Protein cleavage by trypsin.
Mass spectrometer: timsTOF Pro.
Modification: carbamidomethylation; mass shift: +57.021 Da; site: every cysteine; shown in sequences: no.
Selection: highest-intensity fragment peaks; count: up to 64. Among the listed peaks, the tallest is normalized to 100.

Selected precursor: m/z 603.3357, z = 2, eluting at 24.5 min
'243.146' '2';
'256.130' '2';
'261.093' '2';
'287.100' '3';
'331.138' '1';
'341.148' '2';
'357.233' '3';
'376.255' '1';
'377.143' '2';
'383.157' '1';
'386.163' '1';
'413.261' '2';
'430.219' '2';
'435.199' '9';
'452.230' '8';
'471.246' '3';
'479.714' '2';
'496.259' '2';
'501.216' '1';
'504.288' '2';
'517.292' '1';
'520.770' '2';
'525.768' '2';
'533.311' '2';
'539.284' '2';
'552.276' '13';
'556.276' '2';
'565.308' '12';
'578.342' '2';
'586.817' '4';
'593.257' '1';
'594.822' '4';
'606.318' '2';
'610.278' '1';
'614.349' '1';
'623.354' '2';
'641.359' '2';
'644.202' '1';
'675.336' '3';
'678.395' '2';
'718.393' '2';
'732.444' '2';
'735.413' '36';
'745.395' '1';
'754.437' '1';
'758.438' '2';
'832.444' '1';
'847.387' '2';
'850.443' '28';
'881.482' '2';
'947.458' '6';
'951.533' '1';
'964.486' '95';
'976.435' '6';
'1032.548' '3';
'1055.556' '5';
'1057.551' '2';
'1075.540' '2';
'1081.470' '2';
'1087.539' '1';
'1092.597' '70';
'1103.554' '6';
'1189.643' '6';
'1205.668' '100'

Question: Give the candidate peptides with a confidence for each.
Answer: LKNDGLLNYR - confident, 99%

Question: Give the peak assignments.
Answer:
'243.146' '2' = KN internal;
'256.130' '2' = b5-NH3++;
'261.093' '2' = ?;
'287.100' '3' = NDG internal;
'331.138' '1' = ?;
'341.148' '2' = ?;
'357.233' '3' = ?;
'376.255' '1' = ?;
'377.143' '2' = ?;
'383.157' '1' = ?;
'386.163' '1' = ?;
'413.261' '2' = ?;
'430.219' '2' = ?;
'435.199' '9' = y3-NH3;
'452.230' '8' = y3;
'471.246' '3' = ?;
'479.714' '2' = ?;
'496.259' '2' = ?;
'501.216' '1' = ?;
'504.288' '2' = ?;
'517.292' '1' = ?;
'520.770' '2' = ?;
'525.768' '2' = ?;
'533.311' '2' = ?;
'539.284' '2' = ?;
'552.276' '13' = ?;
'556.276' '2' = ?;
'565.308' '12' = y4;
'578.342' '2' = ?;
'586.817' '4' = ?;
'593.257' '1' = ?;
'594.822' '4' = prec-NH3++;
'606.318' '2' = ?;
'610.278' '1' = ?;
'614.349' '1' = ?;
'623.354' '2' = b6-H2O;
'641.359' '2' = b6;
'644.202' '1' = ?;
'675.336' '3' = ?;
'678.395' '2' = y5;
'718.393' '2' = y6-NH3;
'732.444' '2' = ?;
'735.413' '36' = y6;
'745.395' '1' = ?;
'754.437' '1' = b7;
'758.438' '2' = ?;
'832.444' '1' = y7-H2O;
'847.387' '2' = ?;
'850.443' '28' = y7;
'881.482' '2' = ?;
'947.458' '6' = y8-NH3;
'951.533' '1' = ?;
'964.486' '95' = y8;
'976.435' '6' = ?;
'1032.548' '3' = ?;
'1055.556' '5' = ?;
'1057.551' '2' = ?;
'1075.540' '2' = y9-NH3;
'1081.470' '2' = ?;
'1087.539' '1' = ?;
'1092.597' '70' = y9;
'1103.554' '6' = ?;
'1189.643' '6' = ?;
'1205.668' '100' = prec

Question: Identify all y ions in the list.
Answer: y3, y4, y5, y6, y7, y8 and y9.